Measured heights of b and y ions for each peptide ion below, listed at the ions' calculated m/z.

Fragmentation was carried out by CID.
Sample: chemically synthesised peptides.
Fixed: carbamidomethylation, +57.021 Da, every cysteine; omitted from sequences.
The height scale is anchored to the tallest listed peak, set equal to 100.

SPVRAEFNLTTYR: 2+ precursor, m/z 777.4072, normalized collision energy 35
284.160[5] (b3)
338.182[8] (y2)
439.230[16] (y3)
440.262[30] (b4)
451.230[5] (b8²⁺)
507.772[8] (b9²⁺)
511.299[5] (b5)
540.278[16] (y4)
608.820[3] (b11²⁺)
635.831[22] (y10²⁺)
640.341[54] (b6)
653.362[16] (y5)
685.365[16] (y11²⁺)
690.351[5] (b12²⁺)
733.891[11] (y12²⁺)
767.405[62] (y6)
787.410[8] (b7)
901.453[24] (b8)
914.473[100] (y7)
1014.537[35] (b9)
1043.516[41] (y8)
1114.553[97] (y9)
1115.584[54] (b10)
1216.632[22] (b11)
1379.695[32] (b12)

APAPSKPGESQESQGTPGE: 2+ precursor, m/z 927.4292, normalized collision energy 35
302.135[54] (y3)
403.182[7] (y4)
424.219[3] (b5)
460.204[2] (y5)
552.314[17] (b6)
588.262[3] (y6)
590.286[2] (b12²⁺)
649.367[2] (b7)
675.294[9] (y7)
697.831[4] (b14²⁺)
706.388[3] (b8)
715.823[2] (y14²⁺)
726.342[3] (b15²⁺)
759.339[14] (y15²⁺)
776.866[36] (b16²⁺)
804.337[3] (y8)
807.866[94] (y16²⁺)
825.392[5] (b17²⁺)
835.431[16] (b9)
843.384[16] (y17²⁺)
853.903[5] (b18²⁺)
891.911[9] (y18²⁺)
1019.428[5] (y10)
1050.521[8] (b11)
1179.564[19] (b12)
1205.492[1] (y12)
1266.596[10] (b13)
1302.544[26] (y13)
1394.655[22] (b14)
1430.639[3] (y14)
1451.676[10] (b15)
1517.671[3] (y15)
1552.724[100] (b16)
1614.724[4] (y16)
1685.761[2] (y17)

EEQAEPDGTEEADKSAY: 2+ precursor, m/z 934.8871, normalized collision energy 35
387.151[2] (b3)
458.188[2] (b4)
468.245[2] (y4)
583.272[3] (y5)
587.231[20] (b5)
641.775[5] (y12²⁺)
654.309[5] (y6)
684.284[2] (b6)
706.297[2] (y13²⁺)
741.815[6] (y14²⁺)
783.352[3] (y7)
799.310[6] (b7)
805.844[8] (y15²⁺)
808.832[7] (b15²⁺)
844.350[31] (b16²⁺)
856.332[2] (b8)
870.366[45] (y16²⁺)
912.395[4] (y8)
957.380[1] (b9)
1013.442[3] (y9)
1070.464[9] (y10)
1086.422[2] (b10)
1185.491[5] (y11)
1215.465[3] (b11)
1282.543[100] (y12)
1286.502[2] (b12)
1401.529[4] (b13)
1411.586[7] (y13)
1482.623[4] (y14)
1529.624[2] (b14)

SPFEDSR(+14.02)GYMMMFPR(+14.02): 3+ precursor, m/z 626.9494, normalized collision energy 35
185.092[2] (b2)
189.135[2] (y1)
217.132[2] (y3²⁺)
282.652[3] (y4²⁺)
286.187[8] (y2)
332.160[4] (b3)
348.172[4] (y5²⁺)
413.692[5] (y6²⁺)
417.193[6] (b7²⁺)
433.256[25] (y3)
445.704[3] (b8²⁺)
461.203[7] (b4)
495.224[3] (y7²⁺)
523.735[3] (y8²⁺)
527.235[21] (b9²⁺)
564.296[36] (y4)
576.230[14] (b5)
592.756[30] (b10²⁺)
608.793[82] (y9²⁺)
652.309[52] (y10²⁺)
658.276[21] (b11²⁺)
663.262[1] (b6)
695.337[34] (y5)
709.823[40] (y11²⁺)
723.796[15] (b12²⁺)
774.344[49] (y12²⁺)
797.330[10] (b13²⁺)
826.377[20] (y6)
833.379[2] (b7)
845.857[6] (b14²⁺)
847.878[100] (y13²⁺)
890.400[3] (b8)
896.404[6] (y14²⁺)
1046.462[2] (y8)
1053.464[10] (b9)
1184.504[6] (b10)

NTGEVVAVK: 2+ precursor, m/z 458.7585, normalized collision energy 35
147.113[6] (y1)
216.098[33] (b2)
246.181[3] (y2)
273.119[2] (b3)
317.218[9] (y3)
402.162[20] (b4)
416.287[8] (y4)
501.230[4] (b5)
515.355[13] (y5)
600.299[4] (b6)
644.398[9] (y6)
671.336[2] (b7)
701.419[100] (y7)
770.404[8] (b8)
802.467[2] (y8)

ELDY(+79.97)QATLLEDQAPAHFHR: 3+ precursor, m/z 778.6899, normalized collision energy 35
298.656[3] (y4²⁺)
312.178[2] (y2)
334.175[2] (y5²⁺)
382.701[24] (y6²⁺)
418.220[13] (y7²⁺)
459.246[6] (y3)
482.249[11] (y8²⁺)
539.763[35] (y9²⁺)
596.305[3] (y4)
601.191[3] (b4)
604.284[40] (y10²⁺)
660.826[72] (y11²⁺)
667.342[1] (y5)
717.368[46] (y12²⁺)
729.249[6] (b5)
764.395[14] (y6)
767.892[100] (y13²⁺)
800.286[3] (b6)
803.410[96] (y14²⁺)
835.432[2] (y7)
867.440[53] (y15²⁺)
901.334[3] (b7)
963.491[3] (y8)
988.954[28] (y16²⁺)
1011.946[2] (b17²⁺)
1014.418[3] (b8)
1046.468[36] (y17²⁺)
1080.475[4] (b18²⁺)
1127.502[2] (b9)
1371.572[1] (b11)

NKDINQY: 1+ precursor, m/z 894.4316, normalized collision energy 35
310.140[8] (y2)
358.172[13] (b3)
424.183[12] (y3)
471.256[81] (b4)
537.267[10] (y4)
585.299[33] (b5)
652.294[18] (y5)
713.358[100] (b6)
780.389[36] (y6)

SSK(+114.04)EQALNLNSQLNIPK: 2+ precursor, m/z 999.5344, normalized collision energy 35
357.250[7] (y3)
417.209[7] (b3)
471.293[13] (y4)
546.252[10] (b4)
570.822[5] (y10²⁺)
584.377[14] (y5)
674.310[13] (b5)
712.435[10] (y6)
726.912[10] (y13²⁺)
745.348[19] (b6)
764.392[3] (b13²⁺)
799.467[31] (y7)
821.413[3] (b14²⁺)
858.432[45] (b7)
877.955[13] (b15²⁺)
912.502[18] (y15²⁺)
913.510[62] (y8)
926.482[4] (b16²⁺)
956.018[12] (y16²⁺)
972.474[22] (b8)
1026.594[39] (y9)
1085.559[30] (b9)
1140.637[100] (y10)
1199.601[14] (b10)
1253.721[51] (y11)
1286.634[6] (b11)
1324.758[46] (y12)
1414.692[11] (b12)
1452.817[22] (y13)
1527.776[16] (b13)
1581.859[19] (y14)
1641.819[13] (b14)
1754.903[100] (b15)

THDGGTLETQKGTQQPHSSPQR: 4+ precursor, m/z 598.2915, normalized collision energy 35
239.114[11] (b2)
354.141[4] (b3)
400.230[2] (y3)
404.707[6] (y7²⁺)
450.901[2] (y12³⁺)
487.262[4] (y4)
527.269[13] (y14³⁺)
569.231[7] (b6)
570.284[3] (y15³⁺)
574.294[10] (y5)
583.289[9] (y10²⁺)
584.783[1] (b11²⁺)
607.978[2] (y16³⁺)
611.800[11] (y11²⁺)
613.294[2] (b12²⁺)
635.301[1] (b18³⁺)
641.661[2] (y17³⁺)
660.668[4] (y18³⁺)
663.818[2] (b13²⁺)
675.847[10] (y12²⁺)
679.675[34] (y19³⁺)
682.315[3] (b7)
711.353[2] (y6)
718.017[100] (y20³⁺)
727.847[2] (b14²⁺)
739.877[3] (y13²⁺)
790.400[8] (y14²⁺)
791.876[3] (b15²⁺)
808.406[8] (y7)
811.358[5] (b8)
854.922[4] (y15²⁺)
911.464[2] (y16²⁺)
912.406[2] (b9)
1040.464[2] (b10)

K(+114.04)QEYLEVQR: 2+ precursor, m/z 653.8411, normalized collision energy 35
303.178[14] (y2)
371.204[18] (b2)
402.246[30] (y3)
500.246[21] (b3)
531.289[40] (y4)
532.772[7] (y8²⁺)
644.373[35] (y5)
663.310[8] (b4)
776.394[18] (b5)
807.436[55] (y6)
905.436[15] (b6)
936.479[100] (y7)
1004.505[12] (b7)
1064.537[12] (y8)
1132.563[7] (b8)